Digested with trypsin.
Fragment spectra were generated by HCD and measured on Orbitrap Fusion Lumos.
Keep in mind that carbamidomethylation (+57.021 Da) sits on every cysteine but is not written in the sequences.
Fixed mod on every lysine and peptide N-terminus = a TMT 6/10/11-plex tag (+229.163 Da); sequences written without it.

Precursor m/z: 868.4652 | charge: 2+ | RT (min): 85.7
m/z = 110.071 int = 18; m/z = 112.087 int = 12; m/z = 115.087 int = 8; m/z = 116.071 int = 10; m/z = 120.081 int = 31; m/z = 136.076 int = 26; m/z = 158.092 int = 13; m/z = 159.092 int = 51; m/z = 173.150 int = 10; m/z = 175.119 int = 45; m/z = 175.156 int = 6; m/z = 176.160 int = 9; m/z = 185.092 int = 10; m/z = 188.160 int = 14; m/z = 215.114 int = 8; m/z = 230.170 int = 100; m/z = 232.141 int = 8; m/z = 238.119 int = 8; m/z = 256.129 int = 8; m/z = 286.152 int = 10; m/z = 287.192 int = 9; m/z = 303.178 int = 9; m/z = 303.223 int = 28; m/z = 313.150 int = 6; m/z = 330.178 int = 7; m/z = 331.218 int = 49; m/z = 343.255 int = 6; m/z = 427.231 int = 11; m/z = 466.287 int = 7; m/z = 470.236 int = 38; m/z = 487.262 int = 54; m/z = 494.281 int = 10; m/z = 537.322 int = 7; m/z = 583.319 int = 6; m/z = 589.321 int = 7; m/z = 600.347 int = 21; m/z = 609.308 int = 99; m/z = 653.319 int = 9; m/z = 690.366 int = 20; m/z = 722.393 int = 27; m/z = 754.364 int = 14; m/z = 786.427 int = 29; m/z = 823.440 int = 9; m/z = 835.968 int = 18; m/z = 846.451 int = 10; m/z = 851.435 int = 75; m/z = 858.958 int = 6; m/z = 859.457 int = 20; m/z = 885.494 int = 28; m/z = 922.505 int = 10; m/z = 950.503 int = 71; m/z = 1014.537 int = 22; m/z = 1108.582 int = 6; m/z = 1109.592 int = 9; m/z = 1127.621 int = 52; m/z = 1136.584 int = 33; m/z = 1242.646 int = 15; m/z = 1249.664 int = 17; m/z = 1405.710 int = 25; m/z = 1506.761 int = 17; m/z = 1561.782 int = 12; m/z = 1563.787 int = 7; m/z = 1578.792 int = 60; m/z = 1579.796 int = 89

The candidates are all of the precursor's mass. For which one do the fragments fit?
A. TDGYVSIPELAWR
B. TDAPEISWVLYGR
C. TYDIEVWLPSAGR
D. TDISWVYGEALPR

C
Match counts for b and y ions: 4 for A, 5 for B, 19 for C and 5 for D.

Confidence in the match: firm
Identified fragments:
ion	m/z
y1	175.119
y2	232.141
y3	303.178
y5	487.262
y6	600.347
y7	786.427
y8	885.494
y9	1014.537
y10	1127.621
y11	1242.646
y12	1405.710
b1	331.218
b2	494.281
b3	609.308
b4	722.393
b5	851.435
b6	950.503
b7	1136.584
b8	1249.664
y1-NH3	158.092
y2-NH3	215.114
y3-NH3	286.152
y5-NH3	470.236
y6-NH3	583.319
a1	303.223
a2	466.287
a5	823.440
a6	922.505
a7	1108.582
prec-H2O 2+	859.457
int. PS	185.092
int. PSA-H2O	238.119
int. PSA	256.129
int. PSAG	313.150
immonium R-NH3	112.087
immonium Y	136.076
immonium W	159.092
tag ion	230.170